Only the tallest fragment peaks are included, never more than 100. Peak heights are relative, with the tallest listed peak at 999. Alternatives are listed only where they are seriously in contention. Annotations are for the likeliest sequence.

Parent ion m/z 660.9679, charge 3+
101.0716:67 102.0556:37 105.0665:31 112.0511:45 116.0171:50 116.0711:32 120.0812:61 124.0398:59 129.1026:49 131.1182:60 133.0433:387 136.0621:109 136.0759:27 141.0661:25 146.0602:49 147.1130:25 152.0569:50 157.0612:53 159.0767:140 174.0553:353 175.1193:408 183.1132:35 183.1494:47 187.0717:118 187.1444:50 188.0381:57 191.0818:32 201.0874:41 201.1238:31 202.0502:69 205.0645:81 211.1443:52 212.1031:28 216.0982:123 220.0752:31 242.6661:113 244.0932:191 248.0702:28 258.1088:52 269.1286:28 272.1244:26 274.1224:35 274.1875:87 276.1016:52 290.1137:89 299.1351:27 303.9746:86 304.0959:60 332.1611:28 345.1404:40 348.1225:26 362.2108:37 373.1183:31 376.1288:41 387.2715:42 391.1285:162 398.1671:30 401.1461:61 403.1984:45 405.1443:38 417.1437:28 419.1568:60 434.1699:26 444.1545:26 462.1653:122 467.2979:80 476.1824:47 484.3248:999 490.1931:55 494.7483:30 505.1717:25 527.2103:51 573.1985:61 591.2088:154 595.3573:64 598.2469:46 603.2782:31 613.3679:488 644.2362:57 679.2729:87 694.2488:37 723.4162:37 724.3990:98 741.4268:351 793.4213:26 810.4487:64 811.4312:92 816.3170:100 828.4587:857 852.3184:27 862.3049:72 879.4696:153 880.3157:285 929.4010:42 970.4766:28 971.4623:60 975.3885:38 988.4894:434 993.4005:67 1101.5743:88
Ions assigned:
- 175.12: y1
- 274.19: y2
- 387.27: y3
- 484.32: y4
- 242.67: y4²⁺
- 613.37: y5
- 741.43: y6
- 828.46: y7
- 988.49: y8
- 494.75: y8²⁺
- 1101.57: y9
- 187.07: b2
- 244.09: b3
- 391.13: b4
- 462.17: b5
- 591.21: b6
- 880.32: b8
- 993.40: b9
- 467.30: y4-NH3
- 595.36: y5-H2O
- 723.42: y6-H2O
- 724.40: y6-NH3
- 362.21: y6-H2O²⁺
- 810.45: y7-H2O
- 811.43: y7-NH3
- 970.48: y8-H2O
- 971.46: y8-NH3
- 373.12: b4-H2O
- 398.17: b5-CH4SO
- 444.15: b5-H2O
- 527.21: b6-CH4SO
- 573.20: b6-H2O
- 598.25: b7-CH4SO
- 644.24: b7-H2O
- 816.32: b8-CH4SO
- 862.30: b8-H2O
- 929.40: b9-CH4SO
- 975.39: b9-H2O
- 159.08: a2
- 216.10: a3
- 434.17: a5
- 852.32: a8
- 183.15: internal PL-CO
- 201.09: internal AE
- 205.06: internal GM[Oxidation]
- 211.14: internal PL
- 220.08: internal C[Carbamidomethyl]S-CO
- 248.07: internal C[Carbamidomethyl]S
- 258.11: internal QE
- 272.12: internal AEA
- 274.12: internal LC[Carbamidomethyl]
- 276.10: internal AGM[Oxidation]
- 290.11: internal AW[Dioxidation]
- 332.16: internal W[Dioxidation]L
- 345.14: internal SQE
- 348.12: internal M[Oxidation]AE
- 376.13: internal C[Carbamidomethyl]SQ
- 401.15: internal EAW[Dioxidation]-H2O
- 403.20: internal AW[Dioxidation]L
- 405.14: internal GM[Oxidation]AE
- 419.16: internal EAW[Dioxidation]
- 490.19: internal AEAW[Dioxidation]
- 505.17: internal C[Carbamidomethyl]SQE
- 101.07: immonium Q
- 102.06: immonium E
- 133.04: immonium C(cam)
Rank 1: DAGM[Oxidation]AEAW[Dioxidation]LC[Carbamidomethyl]SQEPLVR (0.90)
Error: +5.1 ppm; Bonds covered: 14 of 16; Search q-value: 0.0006; Protein: Spectrin beta chain (Sptbn2, Q68FG2); Residues the ladder does not order: D1-A2, A7-W8

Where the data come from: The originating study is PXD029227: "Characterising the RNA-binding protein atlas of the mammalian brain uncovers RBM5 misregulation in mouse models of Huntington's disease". Taxonomy: Mus musculus. The sample: material: brain hemisphere dissociated cells; genotype: wild type (R6/2 littermate); treatment: UV cross-linked (254 nm); extract: oligo(dT) pull-down of RNA-bound peptides; method: Q Exactive HF, C18 nanoLC, DDA. Protease for the digest: trypsin. Fragmentation technique: HCD.